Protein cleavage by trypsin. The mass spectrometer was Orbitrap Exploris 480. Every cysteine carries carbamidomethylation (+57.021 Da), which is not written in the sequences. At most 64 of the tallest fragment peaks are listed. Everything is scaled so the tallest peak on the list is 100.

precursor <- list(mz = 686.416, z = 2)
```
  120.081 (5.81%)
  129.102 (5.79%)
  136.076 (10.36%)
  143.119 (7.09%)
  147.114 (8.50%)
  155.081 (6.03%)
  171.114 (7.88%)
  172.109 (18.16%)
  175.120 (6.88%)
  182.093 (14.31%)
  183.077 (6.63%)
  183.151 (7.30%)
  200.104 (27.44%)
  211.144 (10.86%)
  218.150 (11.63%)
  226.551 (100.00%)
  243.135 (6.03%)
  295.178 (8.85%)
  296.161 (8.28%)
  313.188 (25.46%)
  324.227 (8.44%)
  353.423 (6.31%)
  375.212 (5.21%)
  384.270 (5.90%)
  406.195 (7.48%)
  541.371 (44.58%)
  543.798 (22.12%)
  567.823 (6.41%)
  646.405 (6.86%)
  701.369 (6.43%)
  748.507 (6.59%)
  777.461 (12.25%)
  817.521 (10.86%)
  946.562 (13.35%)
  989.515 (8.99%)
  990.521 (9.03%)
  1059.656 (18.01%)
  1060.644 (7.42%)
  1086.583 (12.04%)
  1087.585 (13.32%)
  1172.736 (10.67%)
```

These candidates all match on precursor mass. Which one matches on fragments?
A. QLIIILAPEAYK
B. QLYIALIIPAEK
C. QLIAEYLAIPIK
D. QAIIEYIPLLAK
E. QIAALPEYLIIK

QAIIEYIPLLAK, labeled D. Count of matched b and y ions: 1 for A, 1 for B, 4 for C, 9 for D and 3 for E.

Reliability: 0.99
Identified fragments: 147.114: y1, 218.150: y2, 541.371: y5, 817.521: y7, 946.562: y8, 1059.656: y9, 1172.736: y10, 200.104: b2, 313.188: b3, 129.102: y1-18, 182.093: b2-18, 183.077: b2-17, 295.178: b3-18, 296.161: b3-17, 172.109: a2, 183.151: int. IP-28, 211.144: int. IP, 243.135: int. IE, 324.227: int. IPL, 136.076: Imm-Y